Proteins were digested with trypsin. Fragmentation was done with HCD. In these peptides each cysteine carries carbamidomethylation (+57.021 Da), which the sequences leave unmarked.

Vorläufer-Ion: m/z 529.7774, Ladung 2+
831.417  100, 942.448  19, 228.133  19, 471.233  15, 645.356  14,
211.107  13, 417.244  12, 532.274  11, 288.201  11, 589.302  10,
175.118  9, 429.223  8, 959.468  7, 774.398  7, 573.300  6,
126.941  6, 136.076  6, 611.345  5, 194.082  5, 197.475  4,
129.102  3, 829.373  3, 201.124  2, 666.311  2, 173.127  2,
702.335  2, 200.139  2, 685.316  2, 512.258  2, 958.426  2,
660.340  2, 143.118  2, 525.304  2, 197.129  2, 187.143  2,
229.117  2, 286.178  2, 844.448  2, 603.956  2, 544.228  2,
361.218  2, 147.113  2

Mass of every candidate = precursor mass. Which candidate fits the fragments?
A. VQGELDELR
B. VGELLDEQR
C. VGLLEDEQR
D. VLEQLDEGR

A, sequence VQGELDELR.

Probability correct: 99%
Peak assignments:
| m/z | ion |
|---|---|
| 831.417 | y7 |
| 942.448 | y8-NH3 |
| 228.133 | b2 |
| 471.233 | y8-H2O^2 |
| 645.356 | y5 |
| 211.107 | b2-NH3 |
| 417.244 | y3 |
| 532.274 | y4 |
| 288.201 | y2 |
| 175.118 | y1 |
| 959.468 | y8 |
| 774.398 | y6 |
| 201.124 | internal LD-CO |
| 200.139 | a2 |
| 229.117 | internal LD |